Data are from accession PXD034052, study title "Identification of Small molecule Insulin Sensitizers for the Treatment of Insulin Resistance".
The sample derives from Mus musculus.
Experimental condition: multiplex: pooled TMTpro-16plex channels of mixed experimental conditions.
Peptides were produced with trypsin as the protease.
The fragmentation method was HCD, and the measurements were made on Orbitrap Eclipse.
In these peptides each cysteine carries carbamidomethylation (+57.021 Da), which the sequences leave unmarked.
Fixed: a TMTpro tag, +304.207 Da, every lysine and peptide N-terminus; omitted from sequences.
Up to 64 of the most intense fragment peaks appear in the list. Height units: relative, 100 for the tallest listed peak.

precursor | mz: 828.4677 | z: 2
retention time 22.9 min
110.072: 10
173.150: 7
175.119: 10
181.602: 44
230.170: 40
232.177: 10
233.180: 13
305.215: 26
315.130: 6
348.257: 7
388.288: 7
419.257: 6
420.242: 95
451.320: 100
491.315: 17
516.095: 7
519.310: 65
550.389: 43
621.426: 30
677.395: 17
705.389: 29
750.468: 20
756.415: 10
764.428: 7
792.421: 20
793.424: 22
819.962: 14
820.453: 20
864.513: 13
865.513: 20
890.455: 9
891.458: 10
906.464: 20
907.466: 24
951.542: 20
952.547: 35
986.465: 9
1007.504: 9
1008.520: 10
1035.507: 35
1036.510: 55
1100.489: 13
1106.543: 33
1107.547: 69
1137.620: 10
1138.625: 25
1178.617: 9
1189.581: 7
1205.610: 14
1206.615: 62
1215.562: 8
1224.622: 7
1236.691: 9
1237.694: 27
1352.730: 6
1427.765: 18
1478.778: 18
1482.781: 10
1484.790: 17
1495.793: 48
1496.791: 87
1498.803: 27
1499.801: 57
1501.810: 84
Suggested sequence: DVWSNEAVK (99%)
Elemental formula: C62[13C]14H120N14[15N]4O22 | Monoisotopic mass: 1654.9176 Da | Error: +2.0 ppm | Bond coverage: 8 of 8 | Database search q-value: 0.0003 | Stretches of unproven order: none
Explained peaks:
110.072: 10 [none]
173.150: 7 [none]
175.119: 10 [none]
181.602: 44 [none]
230.170: 40 [none]
232.177: 10 [none]
233.180: 13 [none]
305.215: 26 [cleaved tag]
315.130: 6 [int(NEA)]
348.257: 7 [none]
388.288: 7 [none]
419.257: 6 [none]
420.242: 95 [b1]
451.320: 100 [y1]
491.315: 17 [a2]
516.095: 7 [none]
519.310: 65 [b2]
550.389: 43 [y2]
621.426: 30 [y3]
677.395: 17 [a3]
705.389: 29 [b3]
750.468: 20 [y4]
756.415: 10 [none]
764.428: 7 [a4]
792.421: 20 [b4]
793.424: 22 [none]
819.962: 14 [none]
820.453: 20 [none]
864.513: 13 [y5]
865.513: 20 [none]
890.455: 9 [none]
891.458: 10 [none]
906.464: 20 [b5]
907.466: 24 [none]
951.542: 20 [y6]
952.547: 35 [none]
986.465: 9 [none]
1007.504: 9 [none]
1008.520: 10 [none]
1035.507: 35 [b6]
1036.510: 55 [none]
1100.489: 13 [none]
1106.543: 33 [b7]
1107.547: 69 [none]
1137.620: 10 [y7]
1138.625: 25 [none]
1178.617: 9 [none]
1189.581: 7 [none]
1205.610: 14 [b8]
1206.615: 62 [none]
1215.562: 8 [none]
1224.622: 7 [none]
1236.691: 9 [y8]
1237.694: 27 [none]
1352.730: 6 [none]
1427.765: 18 [none]
1478.778: 18 [none]
1482.781: 10 [none]
1484.790: 17 [none]
1495.793: 48 [none]
1496.791: 87 [none]
1498.803: 27 [none]
1499.801: 57 [none]
1501.810: 84 [none]